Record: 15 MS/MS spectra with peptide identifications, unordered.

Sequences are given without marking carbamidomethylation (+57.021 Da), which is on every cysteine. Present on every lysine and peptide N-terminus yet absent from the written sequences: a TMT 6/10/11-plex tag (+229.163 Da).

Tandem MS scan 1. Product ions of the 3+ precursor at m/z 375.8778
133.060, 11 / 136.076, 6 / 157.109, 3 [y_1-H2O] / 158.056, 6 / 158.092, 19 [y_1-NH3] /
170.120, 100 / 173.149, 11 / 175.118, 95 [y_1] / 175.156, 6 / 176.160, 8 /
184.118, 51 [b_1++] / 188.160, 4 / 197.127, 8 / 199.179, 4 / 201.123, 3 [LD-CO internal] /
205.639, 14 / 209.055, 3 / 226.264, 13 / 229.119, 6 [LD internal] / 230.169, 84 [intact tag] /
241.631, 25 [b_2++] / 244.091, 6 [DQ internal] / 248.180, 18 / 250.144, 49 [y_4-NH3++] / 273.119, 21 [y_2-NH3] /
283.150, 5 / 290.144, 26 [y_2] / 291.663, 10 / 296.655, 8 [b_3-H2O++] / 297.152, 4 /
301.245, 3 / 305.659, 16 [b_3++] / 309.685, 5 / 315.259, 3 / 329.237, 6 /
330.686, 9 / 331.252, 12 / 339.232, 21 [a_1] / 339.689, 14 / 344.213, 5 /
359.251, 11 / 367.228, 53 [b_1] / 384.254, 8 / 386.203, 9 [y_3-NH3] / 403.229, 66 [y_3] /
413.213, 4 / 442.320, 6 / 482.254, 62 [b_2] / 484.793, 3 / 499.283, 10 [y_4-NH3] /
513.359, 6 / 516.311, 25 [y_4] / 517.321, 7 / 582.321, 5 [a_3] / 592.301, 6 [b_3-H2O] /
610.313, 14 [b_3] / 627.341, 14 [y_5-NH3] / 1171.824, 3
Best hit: HDQLLDR - 0.99

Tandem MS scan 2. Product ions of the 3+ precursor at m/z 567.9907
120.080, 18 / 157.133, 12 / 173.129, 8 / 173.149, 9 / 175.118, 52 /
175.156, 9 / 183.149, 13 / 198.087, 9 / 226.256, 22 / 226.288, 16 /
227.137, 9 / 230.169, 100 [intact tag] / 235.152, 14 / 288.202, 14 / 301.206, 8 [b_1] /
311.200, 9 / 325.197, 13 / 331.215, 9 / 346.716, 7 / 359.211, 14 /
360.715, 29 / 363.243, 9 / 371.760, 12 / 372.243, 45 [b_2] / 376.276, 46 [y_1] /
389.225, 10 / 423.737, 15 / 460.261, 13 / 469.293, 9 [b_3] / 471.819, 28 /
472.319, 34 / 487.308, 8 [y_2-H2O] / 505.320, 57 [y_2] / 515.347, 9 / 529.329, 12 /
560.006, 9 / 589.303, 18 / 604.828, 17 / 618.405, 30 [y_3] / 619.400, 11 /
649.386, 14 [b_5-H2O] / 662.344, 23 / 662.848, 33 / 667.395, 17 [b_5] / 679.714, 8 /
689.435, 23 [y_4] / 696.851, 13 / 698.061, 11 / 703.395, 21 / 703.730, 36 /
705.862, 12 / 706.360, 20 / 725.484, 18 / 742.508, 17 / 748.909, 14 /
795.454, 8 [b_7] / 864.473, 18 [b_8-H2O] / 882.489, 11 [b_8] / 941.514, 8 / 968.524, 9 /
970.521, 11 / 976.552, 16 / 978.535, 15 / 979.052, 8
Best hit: AAPPTAGSMAIEK - 0.99

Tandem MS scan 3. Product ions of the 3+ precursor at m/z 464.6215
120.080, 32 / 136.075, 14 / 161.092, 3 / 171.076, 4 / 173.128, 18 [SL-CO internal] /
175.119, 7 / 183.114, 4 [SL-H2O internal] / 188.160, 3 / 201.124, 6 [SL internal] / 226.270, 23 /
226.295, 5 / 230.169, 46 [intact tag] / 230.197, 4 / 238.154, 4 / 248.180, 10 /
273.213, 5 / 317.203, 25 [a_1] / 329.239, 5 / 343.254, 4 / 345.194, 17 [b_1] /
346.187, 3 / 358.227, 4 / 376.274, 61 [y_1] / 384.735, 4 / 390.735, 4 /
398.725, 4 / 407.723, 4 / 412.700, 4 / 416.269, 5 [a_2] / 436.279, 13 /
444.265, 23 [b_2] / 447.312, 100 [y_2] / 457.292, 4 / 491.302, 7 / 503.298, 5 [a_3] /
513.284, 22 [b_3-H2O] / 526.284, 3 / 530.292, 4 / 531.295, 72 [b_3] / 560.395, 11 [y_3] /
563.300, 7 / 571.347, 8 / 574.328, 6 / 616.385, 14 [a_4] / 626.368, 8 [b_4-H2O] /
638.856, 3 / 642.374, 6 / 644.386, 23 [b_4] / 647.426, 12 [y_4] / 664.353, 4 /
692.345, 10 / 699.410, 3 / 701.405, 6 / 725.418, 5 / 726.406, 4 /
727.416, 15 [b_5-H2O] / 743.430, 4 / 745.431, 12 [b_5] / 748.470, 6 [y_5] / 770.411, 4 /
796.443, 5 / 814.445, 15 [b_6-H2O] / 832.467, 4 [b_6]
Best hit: DVSLTSLAK - 0.99

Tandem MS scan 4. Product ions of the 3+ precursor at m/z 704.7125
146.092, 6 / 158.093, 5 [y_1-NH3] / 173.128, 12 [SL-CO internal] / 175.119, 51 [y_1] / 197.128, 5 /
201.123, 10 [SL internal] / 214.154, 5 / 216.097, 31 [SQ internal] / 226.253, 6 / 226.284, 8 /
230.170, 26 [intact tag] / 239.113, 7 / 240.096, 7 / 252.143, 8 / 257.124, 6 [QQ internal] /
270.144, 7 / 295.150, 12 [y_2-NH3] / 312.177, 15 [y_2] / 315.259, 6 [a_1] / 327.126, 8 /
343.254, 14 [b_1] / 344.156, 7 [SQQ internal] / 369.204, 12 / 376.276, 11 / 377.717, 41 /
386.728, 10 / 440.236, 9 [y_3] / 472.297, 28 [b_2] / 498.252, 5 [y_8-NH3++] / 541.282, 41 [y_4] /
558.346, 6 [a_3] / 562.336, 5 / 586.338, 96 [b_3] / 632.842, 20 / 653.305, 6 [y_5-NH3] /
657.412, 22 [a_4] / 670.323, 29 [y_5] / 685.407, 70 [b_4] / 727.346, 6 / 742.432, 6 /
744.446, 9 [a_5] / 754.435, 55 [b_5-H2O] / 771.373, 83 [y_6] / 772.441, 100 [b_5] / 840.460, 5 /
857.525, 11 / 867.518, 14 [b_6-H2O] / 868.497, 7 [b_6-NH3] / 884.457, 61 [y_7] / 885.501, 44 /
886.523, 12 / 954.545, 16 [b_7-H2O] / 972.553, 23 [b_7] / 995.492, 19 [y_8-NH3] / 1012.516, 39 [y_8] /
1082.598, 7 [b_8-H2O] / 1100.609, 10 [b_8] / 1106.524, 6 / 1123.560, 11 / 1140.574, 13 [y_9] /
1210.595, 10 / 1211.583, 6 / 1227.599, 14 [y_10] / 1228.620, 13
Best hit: LENVSLSQQLTETQHR - 0.99

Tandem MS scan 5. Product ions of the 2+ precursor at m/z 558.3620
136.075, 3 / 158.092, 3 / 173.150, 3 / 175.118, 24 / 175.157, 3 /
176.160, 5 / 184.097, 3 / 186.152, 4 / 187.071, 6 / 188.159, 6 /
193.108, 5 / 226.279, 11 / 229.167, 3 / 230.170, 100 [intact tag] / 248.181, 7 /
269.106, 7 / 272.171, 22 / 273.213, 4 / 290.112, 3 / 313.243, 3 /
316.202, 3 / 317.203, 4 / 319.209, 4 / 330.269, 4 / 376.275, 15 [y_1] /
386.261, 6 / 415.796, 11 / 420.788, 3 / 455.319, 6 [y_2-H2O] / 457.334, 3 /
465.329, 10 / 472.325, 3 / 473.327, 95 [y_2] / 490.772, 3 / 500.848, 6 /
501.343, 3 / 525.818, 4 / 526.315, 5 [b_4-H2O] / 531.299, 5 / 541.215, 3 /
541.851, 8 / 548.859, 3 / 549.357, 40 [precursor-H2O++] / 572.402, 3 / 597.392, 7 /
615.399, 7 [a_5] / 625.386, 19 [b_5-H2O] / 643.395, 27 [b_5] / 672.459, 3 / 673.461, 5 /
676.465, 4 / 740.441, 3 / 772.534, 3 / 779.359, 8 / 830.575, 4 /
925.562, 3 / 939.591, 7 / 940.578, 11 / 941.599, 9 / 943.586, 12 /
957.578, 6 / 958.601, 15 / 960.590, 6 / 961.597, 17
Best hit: GSLGVPK - 0.85

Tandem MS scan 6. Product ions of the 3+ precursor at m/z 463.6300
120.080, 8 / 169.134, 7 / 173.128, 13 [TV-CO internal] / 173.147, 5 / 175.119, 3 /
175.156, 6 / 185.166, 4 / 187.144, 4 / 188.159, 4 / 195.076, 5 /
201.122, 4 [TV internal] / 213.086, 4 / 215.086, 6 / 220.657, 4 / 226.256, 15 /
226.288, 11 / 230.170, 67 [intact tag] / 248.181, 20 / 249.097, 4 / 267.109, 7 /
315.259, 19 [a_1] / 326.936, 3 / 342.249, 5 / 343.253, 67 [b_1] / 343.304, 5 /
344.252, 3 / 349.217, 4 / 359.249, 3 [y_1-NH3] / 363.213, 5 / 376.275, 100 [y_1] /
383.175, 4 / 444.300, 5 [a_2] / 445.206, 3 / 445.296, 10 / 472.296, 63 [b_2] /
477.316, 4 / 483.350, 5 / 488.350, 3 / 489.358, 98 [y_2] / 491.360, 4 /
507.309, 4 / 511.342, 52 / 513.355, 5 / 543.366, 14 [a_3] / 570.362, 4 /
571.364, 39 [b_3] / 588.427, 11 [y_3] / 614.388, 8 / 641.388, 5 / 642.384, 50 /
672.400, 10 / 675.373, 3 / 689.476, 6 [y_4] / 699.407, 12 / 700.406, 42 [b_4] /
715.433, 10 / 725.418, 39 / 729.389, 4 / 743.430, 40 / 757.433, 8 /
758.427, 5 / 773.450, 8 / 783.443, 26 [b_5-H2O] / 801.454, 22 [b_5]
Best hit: LEVETVIK - 0.99

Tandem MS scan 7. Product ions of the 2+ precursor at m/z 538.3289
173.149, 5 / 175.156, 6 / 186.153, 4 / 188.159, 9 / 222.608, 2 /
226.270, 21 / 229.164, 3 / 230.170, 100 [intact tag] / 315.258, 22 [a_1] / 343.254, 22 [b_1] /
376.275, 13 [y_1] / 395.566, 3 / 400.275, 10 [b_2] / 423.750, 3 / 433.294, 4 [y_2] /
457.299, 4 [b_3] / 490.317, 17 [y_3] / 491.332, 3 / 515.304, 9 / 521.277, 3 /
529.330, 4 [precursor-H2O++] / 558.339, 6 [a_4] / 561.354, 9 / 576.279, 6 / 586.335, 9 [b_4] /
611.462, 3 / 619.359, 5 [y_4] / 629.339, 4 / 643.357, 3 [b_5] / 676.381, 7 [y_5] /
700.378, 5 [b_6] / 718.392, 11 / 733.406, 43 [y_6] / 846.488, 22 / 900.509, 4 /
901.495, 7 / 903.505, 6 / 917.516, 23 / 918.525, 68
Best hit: LGGEGGK - 0.99

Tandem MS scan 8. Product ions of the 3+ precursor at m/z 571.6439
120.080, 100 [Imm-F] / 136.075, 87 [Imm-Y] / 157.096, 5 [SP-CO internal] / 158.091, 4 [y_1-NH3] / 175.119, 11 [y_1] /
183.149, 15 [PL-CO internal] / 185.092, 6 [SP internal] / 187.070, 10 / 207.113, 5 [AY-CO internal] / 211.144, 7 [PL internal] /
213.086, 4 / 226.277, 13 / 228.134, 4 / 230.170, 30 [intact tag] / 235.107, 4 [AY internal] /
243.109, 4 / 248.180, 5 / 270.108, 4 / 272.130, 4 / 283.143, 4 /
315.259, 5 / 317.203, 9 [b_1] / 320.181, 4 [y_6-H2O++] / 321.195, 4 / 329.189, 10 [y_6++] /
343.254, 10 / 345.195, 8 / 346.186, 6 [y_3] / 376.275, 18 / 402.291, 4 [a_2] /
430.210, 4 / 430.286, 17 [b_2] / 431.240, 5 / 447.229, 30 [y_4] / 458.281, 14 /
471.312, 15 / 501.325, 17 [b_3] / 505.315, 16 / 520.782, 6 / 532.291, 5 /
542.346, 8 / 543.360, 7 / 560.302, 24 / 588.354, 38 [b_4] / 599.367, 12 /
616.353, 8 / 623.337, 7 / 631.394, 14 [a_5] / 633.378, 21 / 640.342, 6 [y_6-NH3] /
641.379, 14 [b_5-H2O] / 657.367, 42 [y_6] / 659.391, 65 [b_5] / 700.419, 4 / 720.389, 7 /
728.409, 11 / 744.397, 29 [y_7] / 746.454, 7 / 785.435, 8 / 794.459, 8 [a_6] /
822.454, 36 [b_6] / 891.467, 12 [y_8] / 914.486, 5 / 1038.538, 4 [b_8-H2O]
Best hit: SIASAYFSPLTGNR - 0.99

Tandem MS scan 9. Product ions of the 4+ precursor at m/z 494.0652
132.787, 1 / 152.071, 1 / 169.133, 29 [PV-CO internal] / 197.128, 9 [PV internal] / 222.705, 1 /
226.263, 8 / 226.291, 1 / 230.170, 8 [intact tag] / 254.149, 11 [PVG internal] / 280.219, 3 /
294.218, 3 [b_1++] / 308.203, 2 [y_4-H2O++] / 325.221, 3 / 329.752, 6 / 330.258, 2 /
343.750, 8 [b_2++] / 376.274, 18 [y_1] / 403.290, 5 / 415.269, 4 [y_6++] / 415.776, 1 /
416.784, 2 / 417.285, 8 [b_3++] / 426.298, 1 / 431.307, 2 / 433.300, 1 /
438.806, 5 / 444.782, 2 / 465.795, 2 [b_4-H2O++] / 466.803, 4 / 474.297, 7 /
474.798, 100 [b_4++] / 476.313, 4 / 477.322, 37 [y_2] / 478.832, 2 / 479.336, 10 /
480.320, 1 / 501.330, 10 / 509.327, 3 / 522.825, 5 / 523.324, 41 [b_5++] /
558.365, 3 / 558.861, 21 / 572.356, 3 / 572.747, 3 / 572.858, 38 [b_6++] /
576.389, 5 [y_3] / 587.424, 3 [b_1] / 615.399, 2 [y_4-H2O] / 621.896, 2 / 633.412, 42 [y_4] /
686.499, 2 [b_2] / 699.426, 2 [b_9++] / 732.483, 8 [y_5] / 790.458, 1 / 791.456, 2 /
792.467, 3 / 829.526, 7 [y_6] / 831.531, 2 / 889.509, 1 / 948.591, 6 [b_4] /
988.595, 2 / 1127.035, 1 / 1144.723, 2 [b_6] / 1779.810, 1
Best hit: KVFDPVPVGVTK - 0.99

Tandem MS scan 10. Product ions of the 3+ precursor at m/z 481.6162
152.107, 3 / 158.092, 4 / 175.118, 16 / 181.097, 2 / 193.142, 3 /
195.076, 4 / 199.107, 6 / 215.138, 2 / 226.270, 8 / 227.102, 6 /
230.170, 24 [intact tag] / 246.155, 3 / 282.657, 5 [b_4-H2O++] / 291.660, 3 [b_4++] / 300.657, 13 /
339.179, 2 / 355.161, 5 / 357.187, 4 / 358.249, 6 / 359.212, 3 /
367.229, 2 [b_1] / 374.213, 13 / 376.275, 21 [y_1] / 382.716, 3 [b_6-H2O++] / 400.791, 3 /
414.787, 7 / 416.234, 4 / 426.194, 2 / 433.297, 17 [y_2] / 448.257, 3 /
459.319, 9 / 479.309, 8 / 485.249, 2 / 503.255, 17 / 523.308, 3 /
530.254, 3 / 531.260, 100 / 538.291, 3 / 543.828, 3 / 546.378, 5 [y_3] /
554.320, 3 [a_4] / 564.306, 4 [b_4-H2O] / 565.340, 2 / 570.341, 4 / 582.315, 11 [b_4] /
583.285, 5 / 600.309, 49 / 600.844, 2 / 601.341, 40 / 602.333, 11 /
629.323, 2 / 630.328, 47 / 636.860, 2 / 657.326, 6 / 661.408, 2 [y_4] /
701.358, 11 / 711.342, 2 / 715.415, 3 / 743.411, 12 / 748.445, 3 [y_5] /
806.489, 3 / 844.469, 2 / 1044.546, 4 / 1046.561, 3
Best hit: HGGTLSDLGK - 0.90

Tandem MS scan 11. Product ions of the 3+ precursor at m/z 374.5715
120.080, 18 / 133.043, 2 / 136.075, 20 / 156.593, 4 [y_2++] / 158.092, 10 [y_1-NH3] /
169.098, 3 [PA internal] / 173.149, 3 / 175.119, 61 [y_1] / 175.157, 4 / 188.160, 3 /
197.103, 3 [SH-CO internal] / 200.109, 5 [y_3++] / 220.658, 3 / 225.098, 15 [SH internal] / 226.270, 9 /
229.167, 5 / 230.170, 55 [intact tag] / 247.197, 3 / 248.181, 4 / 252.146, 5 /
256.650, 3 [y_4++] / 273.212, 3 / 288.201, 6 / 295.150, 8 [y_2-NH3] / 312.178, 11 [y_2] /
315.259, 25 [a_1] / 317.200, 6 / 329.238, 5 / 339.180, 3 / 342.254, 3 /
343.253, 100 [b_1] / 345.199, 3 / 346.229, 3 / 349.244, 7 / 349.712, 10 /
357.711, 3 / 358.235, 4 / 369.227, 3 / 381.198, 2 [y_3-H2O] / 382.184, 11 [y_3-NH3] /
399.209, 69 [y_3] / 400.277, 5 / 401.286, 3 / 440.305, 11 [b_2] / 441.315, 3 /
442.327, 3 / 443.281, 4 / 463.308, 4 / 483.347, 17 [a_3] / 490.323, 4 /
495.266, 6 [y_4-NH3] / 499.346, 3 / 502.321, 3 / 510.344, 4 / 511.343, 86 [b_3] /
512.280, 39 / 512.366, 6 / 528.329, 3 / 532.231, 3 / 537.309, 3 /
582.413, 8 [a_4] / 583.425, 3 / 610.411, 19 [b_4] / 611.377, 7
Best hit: IPAVISHR - 0.99

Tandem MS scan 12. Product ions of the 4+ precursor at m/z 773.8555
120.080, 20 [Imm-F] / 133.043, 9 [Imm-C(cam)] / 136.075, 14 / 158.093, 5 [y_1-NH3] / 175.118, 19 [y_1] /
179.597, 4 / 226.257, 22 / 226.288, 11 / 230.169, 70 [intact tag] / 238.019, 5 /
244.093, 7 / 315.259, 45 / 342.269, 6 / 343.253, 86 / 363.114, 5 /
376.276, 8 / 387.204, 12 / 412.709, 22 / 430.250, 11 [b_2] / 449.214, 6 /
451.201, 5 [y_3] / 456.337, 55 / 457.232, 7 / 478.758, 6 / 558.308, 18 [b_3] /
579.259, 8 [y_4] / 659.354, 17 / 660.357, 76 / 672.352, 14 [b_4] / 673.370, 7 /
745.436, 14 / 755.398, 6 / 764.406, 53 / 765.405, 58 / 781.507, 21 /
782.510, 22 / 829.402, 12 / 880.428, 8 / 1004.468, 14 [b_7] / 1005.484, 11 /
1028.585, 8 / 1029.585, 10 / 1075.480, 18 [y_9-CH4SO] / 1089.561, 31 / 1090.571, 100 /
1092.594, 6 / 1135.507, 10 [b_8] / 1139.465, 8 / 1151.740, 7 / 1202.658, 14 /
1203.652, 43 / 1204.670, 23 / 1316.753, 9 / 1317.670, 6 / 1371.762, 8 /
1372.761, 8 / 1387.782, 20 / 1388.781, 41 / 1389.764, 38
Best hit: EAQNTCAMLTTFNEIDMSNIQEM(+15.99)R - 0.85; or EAQNTCAMLTTFNEIDM(+15.99)SNIQEMR - 0.05

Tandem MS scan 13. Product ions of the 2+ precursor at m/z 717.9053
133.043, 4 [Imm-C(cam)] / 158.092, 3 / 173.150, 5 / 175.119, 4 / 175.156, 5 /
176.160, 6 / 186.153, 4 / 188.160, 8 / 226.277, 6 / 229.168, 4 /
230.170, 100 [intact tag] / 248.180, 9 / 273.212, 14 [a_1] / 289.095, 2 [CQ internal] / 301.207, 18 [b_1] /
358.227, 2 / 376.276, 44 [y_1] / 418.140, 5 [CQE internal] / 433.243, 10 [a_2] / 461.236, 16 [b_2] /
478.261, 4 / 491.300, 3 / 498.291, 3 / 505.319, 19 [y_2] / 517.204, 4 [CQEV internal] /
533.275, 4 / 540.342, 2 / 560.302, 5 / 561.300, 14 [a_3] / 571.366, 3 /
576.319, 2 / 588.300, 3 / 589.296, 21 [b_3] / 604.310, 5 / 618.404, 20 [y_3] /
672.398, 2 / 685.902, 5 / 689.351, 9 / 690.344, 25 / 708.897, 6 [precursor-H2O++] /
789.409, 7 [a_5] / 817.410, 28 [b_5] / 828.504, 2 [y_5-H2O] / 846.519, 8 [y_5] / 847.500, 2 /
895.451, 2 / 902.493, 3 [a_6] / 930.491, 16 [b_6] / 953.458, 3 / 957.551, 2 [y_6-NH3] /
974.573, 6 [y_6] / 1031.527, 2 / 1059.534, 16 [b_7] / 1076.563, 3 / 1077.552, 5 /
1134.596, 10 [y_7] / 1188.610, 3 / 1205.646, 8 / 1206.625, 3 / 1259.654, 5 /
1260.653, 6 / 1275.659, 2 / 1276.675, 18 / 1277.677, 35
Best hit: ACQEVLEK - 0.99

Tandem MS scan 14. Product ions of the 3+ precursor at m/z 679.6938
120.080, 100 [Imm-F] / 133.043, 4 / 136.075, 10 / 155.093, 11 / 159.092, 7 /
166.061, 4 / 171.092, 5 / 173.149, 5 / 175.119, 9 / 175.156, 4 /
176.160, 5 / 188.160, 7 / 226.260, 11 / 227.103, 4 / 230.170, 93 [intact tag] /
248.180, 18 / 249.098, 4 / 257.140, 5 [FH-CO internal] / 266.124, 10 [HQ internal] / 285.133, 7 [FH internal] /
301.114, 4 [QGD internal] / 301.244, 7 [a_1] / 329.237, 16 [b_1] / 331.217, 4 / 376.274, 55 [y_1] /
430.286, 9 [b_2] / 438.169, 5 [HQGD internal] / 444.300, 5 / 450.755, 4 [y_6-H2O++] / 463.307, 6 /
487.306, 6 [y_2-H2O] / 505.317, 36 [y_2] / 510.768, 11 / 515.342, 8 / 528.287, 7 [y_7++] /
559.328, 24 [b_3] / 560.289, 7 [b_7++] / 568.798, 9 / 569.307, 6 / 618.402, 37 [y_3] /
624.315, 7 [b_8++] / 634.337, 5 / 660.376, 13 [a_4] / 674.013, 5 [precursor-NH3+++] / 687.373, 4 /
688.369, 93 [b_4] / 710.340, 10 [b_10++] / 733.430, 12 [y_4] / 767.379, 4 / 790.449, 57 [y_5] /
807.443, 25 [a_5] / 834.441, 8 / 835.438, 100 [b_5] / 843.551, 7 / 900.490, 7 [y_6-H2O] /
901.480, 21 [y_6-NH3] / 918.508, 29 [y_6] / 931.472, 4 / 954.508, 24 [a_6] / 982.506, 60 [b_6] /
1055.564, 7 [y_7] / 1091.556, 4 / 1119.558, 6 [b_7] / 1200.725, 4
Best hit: VTEEFFHQGDIEK - 0.99

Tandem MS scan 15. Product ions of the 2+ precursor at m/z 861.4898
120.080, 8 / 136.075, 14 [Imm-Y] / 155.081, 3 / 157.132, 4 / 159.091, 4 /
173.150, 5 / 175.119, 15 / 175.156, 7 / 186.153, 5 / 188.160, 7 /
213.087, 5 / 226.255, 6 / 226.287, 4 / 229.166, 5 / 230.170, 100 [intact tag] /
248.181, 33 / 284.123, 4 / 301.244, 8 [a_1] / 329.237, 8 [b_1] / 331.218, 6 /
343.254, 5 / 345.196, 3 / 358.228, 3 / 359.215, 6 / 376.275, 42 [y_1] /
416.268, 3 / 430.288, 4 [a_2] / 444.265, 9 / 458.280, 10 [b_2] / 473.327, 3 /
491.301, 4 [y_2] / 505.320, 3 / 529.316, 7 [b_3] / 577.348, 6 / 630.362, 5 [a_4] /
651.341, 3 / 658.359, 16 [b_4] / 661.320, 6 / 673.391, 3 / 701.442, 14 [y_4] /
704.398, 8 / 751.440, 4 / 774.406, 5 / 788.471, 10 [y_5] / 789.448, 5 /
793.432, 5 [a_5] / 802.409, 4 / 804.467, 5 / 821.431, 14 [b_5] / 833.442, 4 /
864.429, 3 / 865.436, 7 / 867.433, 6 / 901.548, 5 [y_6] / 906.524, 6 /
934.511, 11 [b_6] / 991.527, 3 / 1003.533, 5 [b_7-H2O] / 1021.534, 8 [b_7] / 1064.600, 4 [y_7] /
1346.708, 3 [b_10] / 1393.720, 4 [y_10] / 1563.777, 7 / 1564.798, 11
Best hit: VEAEYLSPLDK - 0.99

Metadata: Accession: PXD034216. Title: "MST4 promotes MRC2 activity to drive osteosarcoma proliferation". Species of origin: Homo sapiens. Recorded for this sample: strain: SaOS-2; material: osteosarcoma cells; tmt mix: MST4 overexpression and empty vector control, three replicates each. Cleaved with trypsin. The peptide ions were fragmented by HCD; the mass spectrometer was Orbitrap Fusion.